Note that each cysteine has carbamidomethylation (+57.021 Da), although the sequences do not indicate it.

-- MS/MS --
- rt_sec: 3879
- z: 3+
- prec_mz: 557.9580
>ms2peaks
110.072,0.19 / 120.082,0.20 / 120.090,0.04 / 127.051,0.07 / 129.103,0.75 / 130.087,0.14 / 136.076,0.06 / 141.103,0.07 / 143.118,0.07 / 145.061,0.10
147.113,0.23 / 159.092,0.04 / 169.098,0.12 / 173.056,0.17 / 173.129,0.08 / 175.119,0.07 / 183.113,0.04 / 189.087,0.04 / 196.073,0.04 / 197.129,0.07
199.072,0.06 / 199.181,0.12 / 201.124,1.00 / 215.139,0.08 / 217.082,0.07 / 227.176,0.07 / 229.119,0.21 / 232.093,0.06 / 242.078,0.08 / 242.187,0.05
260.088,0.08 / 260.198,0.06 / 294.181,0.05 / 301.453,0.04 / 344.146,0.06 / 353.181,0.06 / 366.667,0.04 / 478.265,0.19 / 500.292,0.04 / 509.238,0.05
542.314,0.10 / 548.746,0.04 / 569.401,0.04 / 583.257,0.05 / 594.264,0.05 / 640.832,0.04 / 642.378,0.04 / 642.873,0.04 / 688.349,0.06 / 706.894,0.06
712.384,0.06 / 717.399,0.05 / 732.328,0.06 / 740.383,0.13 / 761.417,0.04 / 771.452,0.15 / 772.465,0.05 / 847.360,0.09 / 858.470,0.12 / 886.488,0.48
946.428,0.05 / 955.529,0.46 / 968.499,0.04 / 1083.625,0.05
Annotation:
147.113 → y1 +K
260.198 → y2 +L
761.417 → y6
858.470 → y7 +P
955.529 → y8 +P
478.265 → y8(2+)
1083.625 → y9 +K
542.314 → y9(2+)
642.378 → y11(2+) +SI
706.894 → y12(2+) +E
173.056 → b2 +DG
260.088 → b3 +S
129.103 → y1-H2O
130.087 → y1-NH3
242.187 → y2-H2O
242.078 → b3-H2O
145.061 → a2
232.093 → a3
583.257 → int. PPSWD
159.092 → imm(W)
Potential peptides:
1) DGSESIKPPSWDILK	secure
PTMs: none
Elemental formula: C75H118N18O25
Protein: Collagen alpha-6(VI) chain isoform X1 (LOC100535278, A0AC58H351)
Position in protein: 1398-1412
Organism: Danio rerio

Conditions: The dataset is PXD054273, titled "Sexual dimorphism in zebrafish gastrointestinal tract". Sample organism: Danio rerio. Recorded for this sample: material: gastrointestinal tract. The protease used was trypsin. MS/MS on Q Exactive HF, fragmentation by HCD.